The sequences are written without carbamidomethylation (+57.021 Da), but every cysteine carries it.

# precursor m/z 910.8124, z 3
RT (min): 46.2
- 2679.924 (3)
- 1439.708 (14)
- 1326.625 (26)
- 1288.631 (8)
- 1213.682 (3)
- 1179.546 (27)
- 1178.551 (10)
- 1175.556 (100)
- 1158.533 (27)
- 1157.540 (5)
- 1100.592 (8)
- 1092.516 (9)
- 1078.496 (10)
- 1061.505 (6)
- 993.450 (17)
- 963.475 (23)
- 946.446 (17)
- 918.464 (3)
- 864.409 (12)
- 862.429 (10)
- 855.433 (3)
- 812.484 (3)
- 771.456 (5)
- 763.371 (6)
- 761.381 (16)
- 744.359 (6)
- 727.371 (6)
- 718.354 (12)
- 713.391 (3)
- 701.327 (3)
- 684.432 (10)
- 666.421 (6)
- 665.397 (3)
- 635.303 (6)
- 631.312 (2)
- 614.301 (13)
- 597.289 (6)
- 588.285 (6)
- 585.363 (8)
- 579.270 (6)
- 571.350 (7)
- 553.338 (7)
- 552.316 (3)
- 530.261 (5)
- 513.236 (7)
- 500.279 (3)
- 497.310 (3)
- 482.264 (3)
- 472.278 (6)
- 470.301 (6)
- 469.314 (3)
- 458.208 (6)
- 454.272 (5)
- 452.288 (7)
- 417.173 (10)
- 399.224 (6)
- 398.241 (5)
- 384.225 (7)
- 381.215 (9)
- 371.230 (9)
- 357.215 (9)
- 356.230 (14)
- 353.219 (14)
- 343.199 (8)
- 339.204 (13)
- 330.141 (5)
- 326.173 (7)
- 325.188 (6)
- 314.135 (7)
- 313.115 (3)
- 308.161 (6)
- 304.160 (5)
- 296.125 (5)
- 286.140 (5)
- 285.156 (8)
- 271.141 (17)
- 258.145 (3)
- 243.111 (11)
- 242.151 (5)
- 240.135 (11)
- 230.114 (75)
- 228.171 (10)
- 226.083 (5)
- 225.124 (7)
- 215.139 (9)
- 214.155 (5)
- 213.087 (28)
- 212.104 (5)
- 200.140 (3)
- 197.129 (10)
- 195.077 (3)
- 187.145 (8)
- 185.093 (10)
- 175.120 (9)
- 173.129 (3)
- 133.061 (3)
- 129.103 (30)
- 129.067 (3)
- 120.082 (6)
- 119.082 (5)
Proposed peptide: VKELTLSSNQITQLPN(+0.98)TTFRPMPN (confidence 0.99)
Bond coverage: 18 of 23; Source protein: Leucine-rich repeat transmembrane neuronal protein 1 (LRRTM1, Q86UE6); Residues: 115-138; Taxon: Homo sapiens; Observed mass: 2729.415 Da; Order not shown by the fragments: V1-K2, S8-Q10, T12-Q13, P21-M22
Assignments:
- 120.082: imm F
- 133.061: y1
- 187.145: LT-CO internal
- 197.129: LT-H2O internal
- 212.104: y2-H2O
- 213.087: y2-NH3
- 214.155: QI-CO internal
- 215.139: LT internal
- 228.171: b2
- 230.114: y2
- 240.135: KE-H2O internal
- 242.151: QI internal
- 243.111: NQ internal
- 258.145: KE internal
- 296.125: PN(+0.98)T-H2O internal
- 314.135: PN(+0.98)T internal
- 325.188: QIT-H2O internal
- 326.173: LPN(+0.98) internal
- 330.141: SNQ internal
- 339.204: b3-H2O
- 343.199: QIT internal
- 353.219: KEL-H2O internal
- 357.215: b3
- 371.230: KEL internal
- 417.173: SSNQ internal
- 452.288: b4-H2O
- 458.208: y4
- 470.301: b4
- 472.278: KELT internal
- 553.338: b5-H2O
- 571.350: b5
- 579.270: y10-H2O^2+
- 588.285: y10^2+
- 597.289: y5-NH3
- 614.301: y5
- 666.421: b6-H2O
- 684.432: b6
- 713.391: b13-NH3^2+
- 718.354: PN(+0.98)TTFR internal
- 744.359: y6-NH3
- 761.381: y6
- 771.456: b7
- 862.429: y7
- 946.446: y8-NH3
- 963.475: y8
- 1078.496: y9
- 1100.592: b10
- 1157.540: y10-H2O
- 1158.533: y10-NH3
- 1175.556: y10
- 1213.682: b11
- 1288.631: y11

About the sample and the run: The sample under study is from Homo sapiens. Ion dissociation was performed by HCD.